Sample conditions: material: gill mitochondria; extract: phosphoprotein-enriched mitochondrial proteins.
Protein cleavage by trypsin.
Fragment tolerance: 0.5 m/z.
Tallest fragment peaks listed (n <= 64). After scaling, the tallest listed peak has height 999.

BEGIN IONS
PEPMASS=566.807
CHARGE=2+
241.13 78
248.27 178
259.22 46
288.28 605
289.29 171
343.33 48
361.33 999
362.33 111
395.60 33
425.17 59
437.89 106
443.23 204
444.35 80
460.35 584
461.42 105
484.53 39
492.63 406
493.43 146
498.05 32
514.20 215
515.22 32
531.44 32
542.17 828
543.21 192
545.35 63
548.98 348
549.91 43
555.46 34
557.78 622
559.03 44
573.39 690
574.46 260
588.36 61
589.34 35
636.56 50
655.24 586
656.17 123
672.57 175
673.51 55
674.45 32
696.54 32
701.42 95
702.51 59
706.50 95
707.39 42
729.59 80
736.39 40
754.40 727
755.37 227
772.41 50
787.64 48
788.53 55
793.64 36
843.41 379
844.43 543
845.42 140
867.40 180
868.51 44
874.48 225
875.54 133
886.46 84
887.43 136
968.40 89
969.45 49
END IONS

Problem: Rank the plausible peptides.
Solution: EESDVLVLTK
Assignment confidence: 99%

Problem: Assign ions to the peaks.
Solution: 361.33 -> y3 | 542.17 -> b5-18 | 754.40 -> b7-18 | 573.39 -> y5 | 557.78 -> p-18^2 | 460.35 -> y4 | 574.46 -> y5 isotope | 755.37 -> b7-18 isotope | 874.48 -> y8 | 443.23 -> b4-18 | 543.21 -> b5-18 isotope | 867.40 -> b8-18 | 248.27 -> y2 | 672.57 -> y6 | 875.54 -> y8 isotope | 362.33 -> y3 isotope | 437.89 -> y8^2 | 461.42 -> y4 isotope | 968.40 -> b9-18 | 444.35 -> b4-18 isotope | 241.13 -> b2-18 | 772.41 -> b7 | 969.45 -> b9-18 isotope | 343.33 -> y3-18 | 787.64 -> y7 | 259.22 -> b2 | 868.51 -> b8-18 isotope | 555.46 -> y5-18

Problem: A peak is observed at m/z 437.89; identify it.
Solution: m/z: 437.89 | Ion: y8^2 | Description: the last 8 residues (SDVLVLTK), charge 2+

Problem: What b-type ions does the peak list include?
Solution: b2 and b7.

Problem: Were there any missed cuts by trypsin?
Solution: Missed cleavages: none.